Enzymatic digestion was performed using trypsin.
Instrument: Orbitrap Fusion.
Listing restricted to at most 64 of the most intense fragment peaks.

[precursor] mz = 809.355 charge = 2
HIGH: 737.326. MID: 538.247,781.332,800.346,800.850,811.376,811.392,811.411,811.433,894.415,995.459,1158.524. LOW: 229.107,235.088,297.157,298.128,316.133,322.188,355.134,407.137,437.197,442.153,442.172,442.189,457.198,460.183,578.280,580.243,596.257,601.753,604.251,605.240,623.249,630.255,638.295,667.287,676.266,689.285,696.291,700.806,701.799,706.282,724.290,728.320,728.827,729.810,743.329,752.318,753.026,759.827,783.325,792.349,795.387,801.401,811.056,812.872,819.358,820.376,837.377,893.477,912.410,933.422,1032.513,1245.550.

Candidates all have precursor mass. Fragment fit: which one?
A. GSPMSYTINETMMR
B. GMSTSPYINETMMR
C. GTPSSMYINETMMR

A, sequence GSPMSYTINETMMR.

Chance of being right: 99%
Peak labels:
int(SPM)	316.13
y3	437.20
b5-H2O	442.17
b5	460.18
y4	538.25
int(PMSYT)	580.24
b6-H2O	605.24
b6	623.25
y5	667.29
b7-H2O	706.28
b7	724.29
y12-H2O²⁺	728.32
y12-H2O²⁺ 13C	728.83
y12²⁺	737.33
y6	781.33
precursor-H2O²⁺	800.35
precursor-NH3²⁺	800.85
b8-H2O	819.36
b8	837.38
y7	894.42
b9-H2O	933.42
y8	995.46
y9	1158.52
y10	1245.55